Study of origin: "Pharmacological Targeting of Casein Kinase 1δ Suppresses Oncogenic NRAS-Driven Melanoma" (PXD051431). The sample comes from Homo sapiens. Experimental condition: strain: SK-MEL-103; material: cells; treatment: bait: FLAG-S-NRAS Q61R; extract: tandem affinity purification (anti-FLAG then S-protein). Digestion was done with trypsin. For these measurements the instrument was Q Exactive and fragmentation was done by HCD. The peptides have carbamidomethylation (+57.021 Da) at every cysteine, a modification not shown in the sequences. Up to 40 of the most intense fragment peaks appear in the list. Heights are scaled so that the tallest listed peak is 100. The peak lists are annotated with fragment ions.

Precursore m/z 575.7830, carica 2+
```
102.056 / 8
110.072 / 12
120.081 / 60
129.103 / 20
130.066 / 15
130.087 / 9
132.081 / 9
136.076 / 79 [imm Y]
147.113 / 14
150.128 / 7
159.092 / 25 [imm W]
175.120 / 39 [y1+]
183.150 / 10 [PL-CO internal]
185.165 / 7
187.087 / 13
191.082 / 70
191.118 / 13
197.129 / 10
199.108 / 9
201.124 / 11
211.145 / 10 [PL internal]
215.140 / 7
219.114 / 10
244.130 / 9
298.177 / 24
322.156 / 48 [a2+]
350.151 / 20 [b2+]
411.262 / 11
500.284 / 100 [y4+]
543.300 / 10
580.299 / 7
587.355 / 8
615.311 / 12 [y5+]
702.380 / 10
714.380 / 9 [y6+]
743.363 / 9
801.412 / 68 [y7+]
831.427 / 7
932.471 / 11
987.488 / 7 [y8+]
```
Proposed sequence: YWSVDPLDR
Confidence: near certain, 99%
Modifications: none
Chemical formula: C53H75N13O16
Monoisotopic mass: 1149.5455 Da
Share of listed intensity explained: 51%
Neutral mass: 1149.551 Da
Termini: one end was not made by the enzyme
Residues the ladder does not order: P6-D8